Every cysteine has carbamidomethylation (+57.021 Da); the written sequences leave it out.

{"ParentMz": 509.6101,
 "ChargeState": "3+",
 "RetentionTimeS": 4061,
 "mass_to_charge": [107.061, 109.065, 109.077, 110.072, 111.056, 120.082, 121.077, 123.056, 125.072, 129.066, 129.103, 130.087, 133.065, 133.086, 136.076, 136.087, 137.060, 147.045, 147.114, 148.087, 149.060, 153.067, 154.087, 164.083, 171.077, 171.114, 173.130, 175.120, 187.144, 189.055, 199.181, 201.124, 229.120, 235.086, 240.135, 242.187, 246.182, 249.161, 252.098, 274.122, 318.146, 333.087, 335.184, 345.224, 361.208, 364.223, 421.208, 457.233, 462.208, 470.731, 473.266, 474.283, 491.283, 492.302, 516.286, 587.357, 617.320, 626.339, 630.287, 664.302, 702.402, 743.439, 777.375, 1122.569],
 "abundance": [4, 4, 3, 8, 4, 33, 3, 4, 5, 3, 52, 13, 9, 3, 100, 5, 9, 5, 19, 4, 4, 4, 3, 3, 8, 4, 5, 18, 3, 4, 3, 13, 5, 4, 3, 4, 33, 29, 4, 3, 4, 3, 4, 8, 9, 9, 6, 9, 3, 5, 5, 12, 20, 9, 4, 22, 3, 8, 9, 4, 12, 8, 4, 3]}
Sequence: YLKEYQDLLN[Deamidated]VK [almost certain, 99%]
Modified residues: deamidation on N10; Bond coverage: 7 of 11; Neutral mass: 1525.808 Da
Ion assignments: 147.114 (y1) | 246.182 (y2) | 361.208 (y3) | 474.283 (y4) | 702.402 (y6) | 1122.569 (y9) | 470.731 (b7(2+)) | 129.103 (y1-H2O) | 130.087 (y1-NH3) | 617.320 (y10-NH3(2+)) | 516.286 (b4-H2O) | 462.208 (b7-NH3(2+)) | 249.161 (a2) | 421.208 (KEY internal) | 457.233 (DLLN[Deamidated] internal) | 136.076 (Imm-Y)

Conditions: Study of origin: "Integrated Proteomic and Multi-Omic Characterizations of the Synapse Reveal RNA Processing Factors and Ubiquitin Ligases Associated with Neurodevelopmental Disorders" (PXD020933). Organisms in this study: Homo sapiens and Mus musculus. Conditions of this sample: material: cortex; genotype: wild type; treatment: immunoprecipitation with anti-CUL3; time: adult; extract: immunoprecipitate. The digest was prepared with trypsin. Which instrument and fragmentation? Q Exactive and HCD.